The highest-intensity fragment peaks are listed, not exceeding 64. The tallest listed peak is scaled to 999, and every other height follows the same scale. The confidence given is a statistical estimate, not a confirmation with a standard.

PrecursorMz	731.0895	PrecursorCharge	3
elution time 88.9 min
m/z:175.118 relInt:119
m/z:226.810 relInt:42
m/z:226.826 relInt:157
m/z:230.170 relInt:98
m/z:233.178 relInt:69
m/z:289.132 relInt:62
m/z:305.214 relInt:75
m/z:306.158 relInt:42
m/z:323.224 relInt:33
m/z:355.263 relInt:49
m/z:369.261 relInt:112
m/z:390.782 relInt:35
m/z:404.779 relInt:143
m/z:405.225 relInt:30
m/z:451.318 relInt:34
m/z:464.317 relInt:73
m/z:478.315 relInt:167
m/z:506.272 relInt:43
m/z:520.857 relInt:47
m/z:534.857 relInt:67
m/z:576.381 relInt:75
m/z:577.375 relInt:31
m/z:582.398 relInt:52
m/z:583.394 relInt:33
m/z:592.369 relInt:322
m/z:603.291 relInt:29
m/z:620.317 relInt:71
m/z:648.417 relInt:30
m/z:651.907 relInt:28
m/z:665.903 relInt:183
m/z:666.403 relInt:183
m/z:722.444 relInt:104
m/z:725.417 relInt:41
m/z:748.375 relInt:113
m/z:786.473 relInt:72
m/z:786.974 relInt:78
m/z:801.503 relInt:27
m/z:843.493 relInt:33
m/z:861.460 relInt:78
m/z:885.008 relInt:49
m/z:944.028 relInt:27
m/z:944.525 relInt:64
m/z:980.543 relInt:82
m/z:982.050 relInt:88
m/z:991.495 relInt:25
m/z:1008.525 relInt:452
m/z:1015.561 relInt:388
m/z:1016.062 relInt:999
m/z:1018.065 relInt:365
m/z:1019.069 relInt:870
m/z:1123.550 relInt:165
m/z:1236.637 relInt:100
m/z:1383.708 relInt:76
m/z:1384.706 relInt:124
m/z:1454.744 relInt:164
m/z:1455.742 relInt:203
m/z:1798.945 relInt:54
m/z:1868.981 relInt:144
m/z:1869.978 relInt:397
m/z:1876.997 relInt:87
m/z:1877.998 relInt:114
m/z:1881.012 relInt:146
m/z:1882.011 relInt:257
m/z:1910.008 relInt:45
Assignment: [TMTpro]-K[TMTpro]AFIDFLQNTVMR 99%
PTMs: a TMTpro tag on the N-terminus and a TMTpro tag on K1; Formula: C88[13C]14H165N21[15N]4O25S; Precursor error: -0.6 ppm; Explained intensity: 41%; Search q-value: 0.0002; Precursor neutral mass: 2190.247 Da
Annotation: 1008.525: y8+, 592.369: b5++, 1455.742: y12+ isotope, 666.403: b6++ isotope, 665.903: b6++, 478.315: b3++, 1123.550: y9+, 1454.744: y12+, 404.779: b2++, 1384.706: y11+ isotope, 175.118: y1+, 748.375: y6+, 369.261: b1++, 722.444: b7++, 1236.637: y10+, 786.974: b8++ isotope, 861.460: y7+, 1383.708: y11+, 305.214: intact tag, 786.473: b8++, 620.317: y5+, 534.857: b4++, 289.132: y2-NH3+, 885.008: b10-H2O++, 506.272: y4+, 306.158: y2+, 725.417: parent-NH3+++, 843.493: b9++, 405.225: y3+, 603.291: y5-NH3+, 991.495: y8-NH3+

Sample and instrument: The digest was prepared with trypsin. The data come from Orbitrap Fusion Lumos.